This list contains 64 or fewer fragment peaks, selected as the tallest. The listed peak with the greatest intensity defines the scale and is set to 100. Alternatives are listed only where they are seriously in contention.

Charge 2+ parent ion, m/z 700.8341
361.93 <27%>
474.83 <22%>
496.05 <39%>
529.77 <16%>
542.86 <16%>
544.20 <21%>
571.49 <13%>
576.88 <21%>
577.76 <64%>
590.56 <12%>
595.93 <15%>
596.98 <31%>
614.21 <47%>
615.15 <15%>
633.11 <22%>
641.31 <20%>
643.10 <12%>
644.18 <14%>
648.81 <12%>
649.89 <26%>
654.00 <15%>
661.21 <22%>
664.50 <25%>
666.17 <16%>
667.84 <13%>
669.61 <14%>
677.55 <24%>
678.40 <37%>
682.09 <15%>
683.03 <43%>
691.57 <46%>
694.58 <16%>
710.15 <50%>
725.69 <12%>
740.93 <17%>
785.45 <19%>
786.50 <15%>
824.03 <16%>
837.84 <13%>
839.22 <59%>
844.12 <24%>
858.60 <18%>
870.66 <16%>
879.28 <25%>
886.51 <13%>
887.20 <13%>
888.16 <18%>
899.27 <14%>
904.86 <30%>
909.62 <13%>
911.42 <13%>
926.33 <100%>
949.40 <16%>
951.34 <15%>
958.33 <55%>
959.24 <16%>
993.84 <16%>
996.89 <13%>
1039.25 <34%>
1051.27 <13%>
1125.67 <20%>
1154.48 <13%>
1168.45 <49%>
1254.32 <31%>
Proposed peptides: {"TMEISEITGYEK": "confident"}
Formula: C60H97N13O23S
Intensity explained: 32%
Bond coverage: 8 of 11
Assignments:
361.93 → b3
496.05 → y4
544.20 → b5-H2O
596.98 → y5
691.57 → p-H2O 2+
710.15 → y6
839.22 → y7
887.20 → b8-H2O
926.33 → y8
1039.25 → y9
1168.45 → y10
1254.32 → b11

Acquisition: Protein cleavage by trypsin. Fragmentation by CID; spectra measured on Orbitrap Fusion Lumos. Fragment tolerance: 0.5 m/z.